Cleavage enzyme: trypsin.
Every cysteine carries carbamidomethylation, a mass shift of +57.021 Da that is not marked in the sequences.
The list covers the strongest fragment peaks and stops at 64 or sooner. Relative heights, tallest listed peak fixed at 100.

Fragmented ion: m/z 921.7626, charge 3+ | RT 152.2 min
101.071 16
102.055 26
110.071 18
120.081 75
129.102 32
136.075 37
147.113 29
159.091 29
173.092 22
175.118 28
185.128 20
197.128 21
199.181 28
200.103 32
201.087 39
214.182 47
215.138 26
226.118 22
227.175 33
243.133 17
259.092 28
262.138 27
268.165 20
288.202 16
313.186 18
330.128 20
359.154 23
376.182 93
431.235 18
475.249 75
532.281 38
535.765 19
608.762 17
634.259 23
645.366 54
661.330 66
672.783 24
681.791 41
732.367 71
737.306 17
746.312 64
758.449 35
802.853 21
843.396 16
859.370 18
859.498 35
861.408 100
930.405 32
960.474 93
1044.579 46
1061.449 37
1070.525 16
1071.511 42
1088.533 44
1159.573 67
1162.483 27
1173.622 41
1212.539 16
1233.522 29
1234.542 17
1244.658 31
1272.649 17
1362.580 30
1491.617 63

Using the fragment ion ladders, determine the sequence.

For the precursor at m/z 921.7626 in charge state 3+, the neutral mass is 2762.266 Da.

The y-ion series, read from the C-terminus, with a start of 19.018 (water plus a proton):
y1 147.113: +128.095 = K
y2 262.138: +115.025 = D
y3 376.182: +114.044 = N
y4 475.249: +99.067 = V
y5 661.330: +186.081 = W
y6 732.367: +71.037 = A
y7 861.408: +129.041 = E
y8 960.474: +99.066 = V
y9 1088.533: +128.059 = Q
y10 1159.573: +71.040 = A
y11 1272.649: +113.076 = L/I
Between the last y ion and the whole peptide (MH+): 1490.62 = residues left unassigned

We read the b series from the N-terminus, starting from a proton (1.007):
b? 634.259: +633.252 = residues left unassigned
b? 859.370: +225.111 = possibly P + Q
b? 930.405: +71.035 = A
b? 1061.449: +131.044 = M
b? 1233.522: +172.073 = possibly A + T
b? 1362.580: +129.058 = E
b? 1491.617: +129.037 = E

Partial sequence: [gap 633.252][gap 225.111]AM[gap 172.073]EELAQVEAWVNDK. Mass does not tell L from I, so L stands for either.

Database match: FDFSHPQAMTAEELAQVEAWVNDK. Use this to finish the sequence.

- FDFSH: calculated 633.255, observed 633.252
- PQ: calculated 225.111, observed 225.111
- TA: calculated 172.085, observed 172.073
The peptide's calculated mass is 2762.265 Da.

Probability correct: 0.99
Peaks accounted for: 147.113 = y1, 262.138 = y2, 376.182 = y3, 475.249 = y4, 661.330 = y5, 732.367 = y6, 861.408 = y7, 960.474 = y8, 1088.533 = y9, 1159.573 = y10, 1272.649 = y11, 634.259 = b5, 859.370 = b7, 930.405 = b8, 1061.449 = b9, 1233.522 = b11, 1362.580 = b12, 681.791 = b12 2+, 1491.617 = b13, 746.312 = b13 2+, 802.853 = b14 2+, 129.102 = y1-H2O, 359.154 = y3-NH3, 843.396 = y7-H2O, 1070.525 = y9-H2O, 1071.511 = y9-NH3, 535.765 = y9-H2O 2+, 608.762 = b11-NH3 2+, 672.783 = b12-H2O 2+, 737.306 = b13-H2O 2+, 173.092 = TA internal, 185.128 = LA internal, 200.103 = QA internal, 201.087 = AE internal, 215.138 = EL-CO internal, 226.118 = PQ internal, 243.133 = EL internal, 259.092 = EE internal, 313.186 = LAQ internal, 330.128 = AEE internal, 101.071 = immonium Q, 102.055 = immonium E, 110.071 = immonium H, 120.081 = immonium F, 159.091 = immonium W